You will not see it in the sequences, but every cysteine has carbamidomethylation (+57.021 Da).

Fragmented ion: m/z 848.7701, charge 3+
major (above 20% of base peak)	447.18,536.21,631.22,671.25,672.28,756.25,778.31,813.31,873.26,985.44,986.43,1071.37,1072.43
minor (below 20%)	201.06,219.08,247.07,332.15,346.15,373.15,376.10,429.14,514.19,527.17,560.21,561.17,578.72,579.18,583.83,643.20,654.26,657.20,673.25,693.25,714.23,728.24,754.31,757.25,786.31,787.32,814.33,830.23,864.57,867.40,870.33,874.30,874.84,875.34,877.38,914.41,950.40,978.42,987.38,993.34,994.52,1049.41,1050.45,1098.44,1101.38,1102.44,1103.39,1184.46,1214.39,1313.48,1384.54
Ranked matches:
1. VFVVNANSATIDVLDISDPSNPTR (confidence 99%)
Mods: none | Share of listed intensity explained: 31% | Source protein: Hemolysin-type calcium-binding region (Tery_3467, Q10YW6) | Protein's organism: Trichodesmium erythraeum | Observed mass: 2543.288 Da | Stretches of unproven order: V1-F2, V4-N5, A6-L14, D15-I16, P19-N21, P22-R24
Matched peaks:
a2+	219.08
b2+	247.07
b3+	346.15
y3+	373.15
y6-NH3+	654.26
y6+	671.25
y6+ 13C	672.28
y7+	786.31
y8+	873.26
y8+ 13C	874.30
b10-H2O+	985.44
y19++	993.34
b11-H2O+	1098.44
y10+	1101.38
y10+ 13C	1102.44

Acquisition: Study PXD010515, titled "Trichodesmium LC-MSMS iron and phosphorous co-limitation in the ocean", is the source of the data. Material from Trichodesmium erythraeum IMS101 was analysed. Sample details: strain: IMS101. Proteolytic enzyme: trypsin. The spectra were recorded on Orbitrap Fusion. MS2 resolution: low (0.5 m/z tolerance).